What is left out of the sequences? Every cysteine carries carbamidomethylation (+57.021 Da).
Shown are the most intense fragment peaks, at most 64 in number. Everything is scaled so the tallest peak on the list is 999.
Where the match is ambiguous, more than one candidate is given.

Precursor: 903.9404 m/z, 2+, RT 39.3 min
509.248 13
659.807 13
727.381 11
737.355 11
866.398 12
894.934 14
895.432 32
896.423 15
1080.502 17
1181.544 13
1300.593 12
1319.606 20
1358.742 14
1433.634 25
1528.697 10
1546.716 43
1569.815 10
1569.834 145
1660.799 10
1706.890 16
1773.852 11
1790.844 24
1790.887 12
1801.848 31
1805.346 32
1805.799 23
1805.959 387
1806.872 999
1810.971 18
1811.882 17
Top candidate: FIIDHTDVEEVYNGR
Probability correct: 0.90
PTMs: none | Formula: C80H119N21O27 | Theoretical neutral mass: 1805.8584 Da | Precursor error: +4.3 ppm | Backbone bonds with an ion: 8 of 14 | Protein: N-acetyltransferase (D1632_15320, A0A3M7LAT5) | Location: 36-50 | Species: Chryseobacterium nematophagum | Precursor neutral mass: 1805.866 Da | Residues whose order the peaks leave open: F1-I2, D7-V8, E10-V11, Y12-R15
Peak annotations: {"y4": 509.248, "y6 +EV": 737.355, "y7 +E": 866.398, "y9 +DV": 1080.502, "y10 +T": 1181.544, "y11²⁺ +H": 659.807, "y12 +D": 1433.634, "y13 +I": 1546.716, "b6": 727.381, "y11-H2O": 1300.593, "y13-H2O": 1528.697, "parent-H2O²⁺": 894.934, "parent-NH3²⁺": 895.432, "parent": 1806.872}

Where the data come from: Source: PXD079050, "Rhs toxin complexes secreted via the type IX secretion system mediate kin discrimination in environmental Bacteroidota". Organism: Chryseobacterium nematophagum. Recorded for this sample: material: culture supernatant (secreted proteins); genotype: wild type; time: overnight culture; extract: TCA precipitation. Peptides were generated by digestion with trypsin. Instrument = timsTOF HT.